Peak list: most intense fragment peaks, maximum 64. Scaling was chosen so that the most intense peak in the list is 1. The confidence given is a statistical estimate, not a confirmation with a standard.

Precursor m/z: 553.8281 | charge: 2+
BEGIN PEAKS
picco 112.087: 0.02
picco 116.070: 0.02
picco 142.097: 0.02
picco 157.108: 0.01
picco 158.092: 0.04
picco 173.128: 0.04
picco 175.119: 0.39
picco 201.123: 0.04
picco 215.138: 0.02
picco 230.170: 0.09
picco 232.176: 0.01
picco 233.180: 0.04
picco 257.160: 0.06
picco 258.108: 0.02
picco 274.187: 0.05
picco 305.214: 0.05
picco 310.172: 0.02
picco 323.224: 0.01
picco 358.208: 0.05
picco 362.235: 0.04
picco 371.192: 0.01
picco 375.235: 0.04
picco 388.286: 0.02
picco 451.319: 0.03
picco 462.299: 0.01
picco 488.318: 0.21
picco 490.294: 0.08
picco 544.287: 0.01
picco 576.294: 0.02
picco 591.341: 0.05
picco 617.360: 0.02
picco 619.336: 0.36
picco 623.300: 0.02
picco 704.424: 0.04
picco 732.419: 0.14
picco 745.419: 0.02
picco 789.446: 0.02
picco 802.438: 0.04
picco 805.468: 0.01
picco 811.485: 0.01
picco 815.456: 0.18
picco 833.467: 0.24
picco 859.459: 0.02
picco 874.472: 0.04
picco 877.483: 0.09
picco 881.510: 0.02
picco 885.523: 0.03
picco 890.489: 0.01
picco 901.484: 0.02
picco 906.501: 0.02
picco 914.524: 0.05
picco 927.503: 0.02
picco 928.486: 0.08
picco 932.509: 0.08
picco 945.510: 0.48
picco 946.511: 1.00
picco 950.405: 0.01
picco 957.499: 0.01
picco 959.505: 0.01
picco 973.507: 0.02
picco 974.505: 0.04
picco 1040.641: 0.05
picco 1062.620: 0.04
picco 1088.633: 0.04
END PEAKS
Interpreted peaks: 175.119: y1 | 274.187: y2 | 375.235: y3 | 488.318: y4 | 617.360: y5 | 745.419: y6 | 362.235: b1 | 490.294: b2 | 619.336: b3 | 732.419: b4 | 833.467: b5 | 157.108: y1-H2O | 158.092: y1-NH3 | 257.160: y2-NH3 | 358.208: y3-NH3 | 815.456: b5-H2O | 914.524: b6-H2O | 462.299: a2 | 591.341: a3 | 704.424: a4 | 805.468: a5 | 173.128: internal TV-CO | 201.123: internal TV | 215.138: internal IT | 258.108: internal QE | 371.192: internal QEI | 112.087: R-NH3 immonium | 305.214: cleaved tag
Best candidate: [TMTpro]-GQEITVR, 99%
Elemental formula: C41[13C]7H84N12[15N]2O15; Calculated mass: 1105.6416 Da; Precursor mass error: +0.0 ppm; Intensity explained: 48%; Organism: Mus musculus

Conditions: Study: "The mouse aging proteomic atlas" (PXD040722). The sample comes from Mus musculus. Sample conditions: strain: C57BL/6J; genotype: wild type; mixed in run: ages 6, 15, 24 and 30 months. Digestion: trypsin. Tandem mass spectra were obtained on Orbitrap Fusion Lumos.